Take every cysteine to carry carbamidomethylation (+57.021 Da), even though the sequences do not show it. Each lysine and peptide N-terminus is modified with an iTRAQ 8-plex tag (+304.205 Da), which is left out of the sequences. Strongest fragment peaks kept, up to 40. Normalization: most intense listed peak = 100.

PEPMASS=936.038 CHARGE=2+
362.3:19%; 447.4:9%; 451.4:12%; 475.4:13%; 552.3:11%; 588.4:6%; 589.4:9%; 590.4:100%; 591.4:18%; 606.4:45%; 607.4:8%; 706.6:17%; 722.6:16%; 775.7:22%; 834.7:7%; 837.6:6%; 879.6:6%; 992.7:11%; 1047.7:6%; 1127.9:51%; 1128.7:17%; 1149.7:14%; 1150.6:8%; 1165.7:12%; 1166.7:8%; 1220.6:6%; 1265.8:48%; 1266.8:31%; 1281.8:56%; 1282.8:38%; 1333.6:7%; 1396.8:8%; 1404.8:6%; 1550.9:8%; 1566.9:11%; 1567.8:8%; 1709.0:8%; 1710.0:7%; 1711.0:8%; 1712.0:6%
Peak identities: -
Plausible peptides: none found
Observed mass: 1870.061 Da

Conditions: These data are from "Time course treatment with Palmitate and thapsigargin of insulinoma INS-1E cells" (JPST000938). The sample material stems from Rattus rattus. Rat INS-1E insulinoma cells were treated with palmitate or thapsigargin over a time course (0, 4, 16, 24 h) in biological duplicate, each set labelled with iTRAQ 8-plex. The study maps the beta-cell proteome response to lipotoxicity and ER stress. Sample conditions: material: INS-1E insulinoma cells; strain: INS-1E. The protease used was trypsin. Acquisition details: instrument LTQ Orbitrap Velos, fragmentation CID. Fragments were measured at unit resolution, so match them within 0.5 m/z.